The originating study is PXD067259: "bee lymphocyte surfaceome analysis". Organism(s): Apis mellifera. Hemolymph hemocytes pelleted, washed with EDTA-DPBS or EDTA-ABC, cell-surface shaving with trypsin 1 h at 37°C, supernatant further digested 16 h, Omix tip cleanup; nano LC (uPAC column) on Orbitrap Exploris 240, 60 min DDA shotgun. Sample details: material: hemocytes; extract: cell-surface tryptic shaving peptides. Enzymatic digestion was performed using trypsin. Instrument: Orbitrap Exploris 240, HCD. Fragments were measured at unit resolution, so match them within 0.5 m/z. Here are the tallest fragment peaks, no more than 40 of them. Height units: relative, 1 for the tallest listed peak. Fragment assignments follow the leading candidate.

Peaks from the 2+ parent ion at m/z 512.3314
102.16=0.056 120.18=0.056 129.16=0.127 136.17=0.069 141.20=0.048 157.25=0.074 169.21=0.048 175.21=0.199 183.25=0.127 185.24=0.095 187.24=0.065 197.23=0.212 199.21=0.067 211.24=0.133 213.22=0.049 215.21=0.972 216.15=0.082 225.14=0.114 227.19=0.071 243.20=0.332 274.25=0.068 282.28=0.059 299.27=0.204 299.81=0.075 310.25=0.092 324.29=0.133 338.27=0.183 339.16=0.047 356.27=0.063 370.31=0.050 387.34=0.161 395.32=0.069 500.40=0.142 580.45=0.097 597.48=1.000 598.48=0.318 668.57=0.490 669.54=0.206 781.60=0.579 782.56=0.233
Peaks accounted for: 175.21 = y1+ +R; 274.25 = y2+ +V; 387.34 = y3+ +L; 500.40 = y4+ +L; 597.48 = y5+ +P; 299.27 = y5++; 668.57 = y6+ +A; 781.60 = y7+ +I; 243.20 = b2+ +EI; 356.27 = b3+ +I; 157.25 = y1-H2O+; 370.31 = y3-NH3+; 580.45 = y5-NH3+; 225.14 = b2-H2O+; 338.27 = b3-H2O+; 102.16 = a1+; 215.21 = a2+; 598.48 = y5+ 13C; 669.54 = y6+ 13C; 782.56 = y7+ 13C
Proposed peptide: EIIAPLLVR [0.99]
Modifications: none | Formula: C48H86N12O12 | Precursor mass error: -0.6 ppm | Explained intensity: 76% | Bond coverage: 7 of 8 | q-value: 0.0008 | Observed mass: 1022.648 Da